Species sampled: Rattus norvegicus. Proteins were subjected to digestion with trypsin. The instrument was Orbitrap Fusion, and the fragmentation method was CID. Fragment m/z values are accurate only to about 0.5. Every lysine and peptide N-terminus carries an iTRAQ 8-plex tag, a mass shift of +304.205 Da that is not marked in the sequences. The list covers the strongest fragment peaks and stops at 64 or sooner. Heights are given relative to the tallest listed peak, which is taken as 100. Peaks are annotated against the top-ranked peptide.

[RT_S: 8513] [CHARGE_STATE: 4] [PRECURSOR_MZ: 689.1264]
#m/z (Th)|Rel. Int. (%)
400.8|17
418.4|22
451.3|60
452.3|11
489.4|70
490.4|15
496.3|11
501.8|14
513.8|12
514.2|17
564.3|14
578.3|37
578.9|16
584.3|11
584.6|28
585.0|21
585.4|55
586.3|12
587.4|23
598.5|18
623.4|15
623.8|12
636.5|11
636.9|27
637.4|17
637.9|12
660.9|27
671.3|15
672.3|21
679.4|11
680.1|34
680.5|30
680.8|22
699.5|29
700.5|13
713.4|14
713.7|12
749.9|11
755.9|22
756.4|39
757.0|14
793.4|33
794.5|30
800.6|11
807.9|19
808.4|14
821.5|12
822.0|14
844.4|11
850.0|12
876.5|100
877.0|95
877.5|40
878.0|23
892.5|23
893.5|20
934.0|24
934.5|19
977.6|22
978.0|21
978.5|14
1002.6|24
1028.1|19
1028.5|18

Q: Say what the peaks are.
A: 451.3 y1; 598.5 y2; 756.4 y4; 876.5 y15++; 934.0 y16++; 977.6 y17++; 1028.1 y18++; 418.4 b1; 489.4 b2; 699.5 b4; 1002.6 b7; 821.5 b14++; 850.0 b15++; 452.3 y1 13C; 490.4 b2 13C; 700.5 b4 13C

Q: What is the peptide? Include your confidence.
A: LAPITSDPTEAAAVGAVEASFK
ID confidence: very high, 99%

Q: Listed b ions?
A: b1, b2, b4, b7, b14 and b15.

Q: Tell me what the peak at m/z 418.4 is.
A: The m/z 418.4 peak is b1, meaning the first residue (L), charge 1+.

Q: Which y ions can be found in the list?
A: y1, y2, y4, y15, y16, y17 and y18.

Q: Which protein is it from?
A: Pyruvate kinase (A0ABK0LH17), residues 401 to 422; it is shared, with other genes numbering 3.